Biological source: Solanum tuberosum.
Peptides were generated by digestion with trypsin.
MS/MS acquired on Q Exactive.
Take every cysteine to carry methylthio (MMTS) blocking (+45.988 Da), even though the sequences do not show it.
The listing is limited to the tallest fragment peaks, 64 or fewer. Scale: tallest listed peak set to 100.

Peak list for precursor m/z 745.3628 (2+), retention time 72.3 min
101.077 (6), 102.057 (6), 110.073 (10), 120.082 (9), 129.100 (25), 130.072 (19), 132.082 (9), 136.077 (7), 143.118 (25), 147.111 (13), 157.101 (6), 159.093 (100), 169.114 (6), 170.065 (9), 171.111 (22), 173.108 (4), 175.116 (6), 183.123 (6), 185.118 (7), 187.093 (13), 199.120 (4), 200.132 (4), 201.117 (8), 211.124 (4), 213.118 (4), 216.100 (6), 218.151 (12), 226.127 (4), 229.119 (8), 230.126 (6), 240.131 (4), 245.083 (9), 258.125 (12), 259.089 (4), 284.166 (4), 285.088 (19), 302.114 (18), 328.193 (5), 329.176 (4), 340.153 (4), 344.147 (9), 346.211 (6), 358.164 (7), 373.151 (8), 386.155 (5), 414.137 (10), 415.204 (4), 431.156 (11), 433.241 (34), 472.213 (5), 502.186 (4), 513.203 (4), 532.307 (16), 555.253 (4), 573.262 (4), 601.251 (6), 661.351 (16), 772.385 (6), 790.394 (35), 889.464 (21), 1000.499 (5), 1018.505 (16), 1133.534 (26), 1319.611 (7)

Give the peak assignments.
| m/z | ion |
|---|---|
| 159.093 | imm(W) |
| 790.394 | y7 |
| 433.241 | y4 |
| 1133.534 | y10 |
| 143.118 | a2 |
| 171.111 | b2 |
| 889.464 | y8 |
| 302.114 | internal WD |
| 1018.505 | y9 |
| 532.307 | y5 |
| 661.351 | y6 |
| 147.111 | y1 |
| 218.151 | y2 |
| 258.125 | internal AW |
| 431.156 | internal WDE |
| 344.147 | internal DEV |
| 229.119 | internal EV |
| 373.151 | internal AWD |
| 1319.611 | y11 |
| 216.100 | internal SQ |
| 772.385 | y7-H2O |
| 346.211 | y3 |
| 472.213 | b4 |
| 1000.499 | y9-H2O |
| 329.176 | y3-NH3 |

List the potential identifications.
VAWDEVEEVSQAK
Probability: 99%